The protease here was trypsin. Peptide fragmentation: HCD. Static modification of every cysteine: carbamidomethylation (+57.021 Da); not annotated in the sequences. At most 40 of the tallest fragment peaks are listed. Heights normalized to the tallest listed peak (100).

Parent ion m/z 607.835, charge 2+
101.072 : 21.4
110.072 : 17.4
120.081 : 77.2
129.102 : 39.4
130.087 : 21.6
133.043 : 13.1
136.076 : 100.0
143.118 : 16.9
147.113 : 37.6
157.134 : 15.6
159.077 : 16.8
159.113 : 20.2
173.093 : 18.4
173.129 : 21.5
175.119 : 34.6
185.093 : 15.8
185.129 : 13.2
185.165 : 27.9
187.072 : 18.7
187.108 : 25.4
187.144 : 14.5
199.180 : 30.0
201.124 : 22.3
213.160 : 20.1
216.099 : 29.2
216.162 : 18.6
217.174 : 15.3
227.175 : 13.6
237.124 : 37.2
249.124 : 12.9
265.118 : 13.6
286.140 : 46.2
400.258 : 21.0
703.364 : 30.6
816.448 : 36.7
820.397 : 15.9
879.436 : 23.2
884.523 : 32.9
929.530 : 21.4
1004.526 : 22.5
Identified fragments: 101.072: imm(Q), 129.102: y1-18, 130.087: y1-17, 147.113: y1, 159.077: a2, 187.072: b2, 201.124: y2-17, 286.140: b3, 703.364: y6, 816.448: y7, 929.530: y8
Rank 1: ADVLIEDQLAK [very high]
Mods: none; Formula: C53H91N13O19; Theoretical neutral mass: 1213.6554 Da; Explained intensity: 30%; Cleavages seen: 5 of 10; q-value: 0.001; Neutral mass: 1213.655 Da